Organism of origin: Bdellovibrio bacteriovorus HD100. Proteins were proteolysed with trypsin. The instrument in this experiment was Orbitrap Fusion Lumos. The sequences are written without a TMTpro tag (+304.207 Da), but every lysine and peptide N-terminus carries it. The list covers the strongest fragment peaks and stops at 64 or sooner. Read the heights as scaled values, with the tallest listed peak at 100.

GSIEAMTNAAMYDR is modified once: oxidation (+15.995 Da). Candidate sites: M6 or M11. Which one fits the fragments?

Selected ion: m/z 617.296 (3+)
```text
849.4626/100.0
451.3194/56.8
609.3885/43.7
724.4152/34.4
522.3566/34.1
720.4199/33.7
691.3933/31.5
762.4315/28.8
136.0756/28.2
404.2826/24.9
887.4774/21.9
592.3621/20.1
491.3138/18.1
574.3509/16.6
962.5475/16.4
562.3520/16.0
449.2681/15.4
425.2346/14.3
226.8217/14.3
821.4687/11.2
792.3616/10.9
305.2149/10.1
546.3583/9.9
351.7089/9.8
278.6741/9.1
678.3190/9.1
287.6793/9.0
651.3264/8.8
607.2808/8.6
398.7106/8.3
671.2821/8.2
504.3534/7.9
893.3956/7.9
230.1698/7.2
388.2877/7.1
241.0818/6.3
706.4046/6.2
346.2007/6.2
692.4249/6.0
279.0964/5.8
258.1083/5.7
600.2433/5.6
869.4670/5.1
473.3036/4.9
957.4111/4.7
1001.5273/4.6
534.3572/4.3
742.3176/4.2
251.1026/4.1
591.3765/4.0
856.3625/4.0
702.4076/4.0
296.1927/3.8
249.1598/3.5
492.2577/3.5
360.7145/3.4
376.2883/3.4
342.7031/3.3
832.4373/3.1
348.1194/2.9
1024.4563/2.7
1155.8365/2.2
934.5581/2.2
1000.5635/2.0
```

The answer is M11, corresponding to GSIEAMTNAAM[Oxidation]YDR. What is seen for y4 at 600.2433, y5 at 671.2821 and y8 at 957.4111 fits M11 and does not fit M6.

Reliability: almost certain, 99%
Matched peaks: 136.0756 = immonium Y, 305.2149 = cleaved tag, 449.2681 = b2, 534.3572 = a3, 562.3520 = b3, 600.2433 = y4, 607.2808 = y5-CH4SO, 671.2821 = y5, 678.3190 = y6-CH4SO, 691.3933 = b4, 742.3176 = y6, 762.4315 = b5, 792.3616 = y7-CH4SO, 856.3625 = y7, 957.4111 = y8, 1024.4563 = y9-CH4SO